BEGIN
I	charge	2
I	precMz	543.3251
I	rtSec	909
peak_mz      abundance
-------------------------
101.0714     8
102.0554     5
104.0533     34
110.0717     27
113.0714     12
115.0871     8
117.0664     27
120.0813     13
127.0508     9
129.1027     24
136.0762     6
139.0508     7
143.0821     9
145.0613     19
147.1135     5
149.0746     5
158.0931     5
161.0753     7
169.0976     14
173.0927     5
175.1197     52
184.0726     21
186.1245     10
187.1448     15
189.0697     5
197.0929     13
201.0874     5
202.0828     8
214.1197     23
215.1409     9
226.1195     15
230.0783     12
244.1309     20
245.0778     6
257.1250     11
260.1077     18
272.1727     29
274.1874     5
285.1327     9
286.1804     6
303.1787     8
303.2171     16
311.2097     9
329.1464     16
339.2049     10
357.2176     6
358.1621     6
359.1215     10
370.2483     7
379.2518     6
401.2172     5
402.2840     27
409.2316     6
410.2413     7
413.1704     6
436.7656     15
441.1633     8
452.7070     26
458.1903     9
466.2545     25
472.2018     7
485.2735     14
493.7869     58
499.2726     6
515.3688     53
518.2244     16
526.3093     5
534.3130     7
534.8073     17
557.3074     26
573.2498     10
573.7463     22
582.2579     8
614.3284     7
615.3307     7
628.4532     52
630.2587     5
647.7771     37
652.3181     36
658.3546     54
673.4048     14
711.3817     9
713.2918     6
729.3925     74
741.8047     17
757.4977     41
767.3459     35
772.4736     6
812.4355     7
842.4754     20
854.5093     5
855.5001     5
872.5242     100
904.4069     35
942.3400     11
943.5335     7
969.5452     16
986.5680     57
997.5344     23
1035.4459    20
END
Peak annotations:
102.0554: E immonium
158.0931: y(1)-17
175.1197: y(1)
186.1245: a(2)
197.0929: b(2)-17
214.1197: b(2)
303.2171: y(2)
329.1464: b(3)
358.1621: int. DEL
359.1215: int. NDE
370.2483: y(6)-18(2+)
379.2518: y(6)(2+)
402.2840: y(3)
436.7656: y(7)(2+)
441.1633: b(4)-17
458.1903: b(4)
485.2735: y(8)-17(2+)
493.7869: y(8)(2+)
515.3688: y(4)
534.3130: parent-18(2+)
534.8073: parent-17(2+)
628.4532: y(5)
757.4977: y(6)
854.5093: y(7)-18
855.5001: y(7)-17
872.5242: y(7)
969.5452: y(8)-17
986.5680: y(8)
Candidate: VNDELLVKR (confident, 99%)
Mods: none
Matched intensity: 38%
Residues whose order the peaks leave open: none

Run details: The study covers Nitratidesulfovibrio vulgaris str. Hildenborough and Methanococcus maripaludis S2. Experimental condition: material: whole cells; medium: CCMA medium, anaerobic, 37 °C; time: stationary phase. Proteins were subjected to digestion with trypsin. The peptide ions were fragmented by HCD; the mass spectrometer was Orbitrap Exploris 480.